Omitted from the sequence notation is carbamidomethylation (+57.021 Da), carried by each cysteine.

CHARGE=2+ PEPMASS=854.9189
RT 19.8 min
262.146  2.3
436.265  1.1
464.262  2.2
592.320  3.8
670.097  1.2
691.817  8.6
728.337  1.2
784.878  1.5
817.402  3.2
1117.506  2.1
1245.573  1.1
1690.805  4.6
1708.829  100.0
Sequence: AALAHQGGADEPLTDSR 90%
Modifications: none; Theoretical neutral mass: 1707.8176 Da; Precursor error: +3.3 ppm; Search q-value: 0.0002; Species: Caulobacter vibrioides; Stretches of unproven order: A1-A4, G7-D10, E11-D15, S16-R17
Fragment ions: {"262.15": "y2+", "817.40": "y7+", "1117.51": "y11+", "1245.57": "y12+", "691.82": "y13++", "464.26": "b5+", "592.32": "b6+", "436.27": "a5+", "1708.83": "precursor+"}

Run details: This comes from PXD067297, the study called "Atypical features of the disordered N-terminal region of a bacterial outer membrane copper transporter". The analysed material came from Caulobacter vibrioides NA1000. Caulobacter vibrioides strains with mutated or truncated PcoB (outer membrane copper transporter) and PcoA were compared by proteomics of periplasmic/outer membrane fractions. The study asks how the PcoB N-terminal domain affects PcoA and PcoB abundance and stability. Sample details: strain: NA1000; medium: PYE. Proteolysis: trypsin. Data were collected on timsTOF Pro.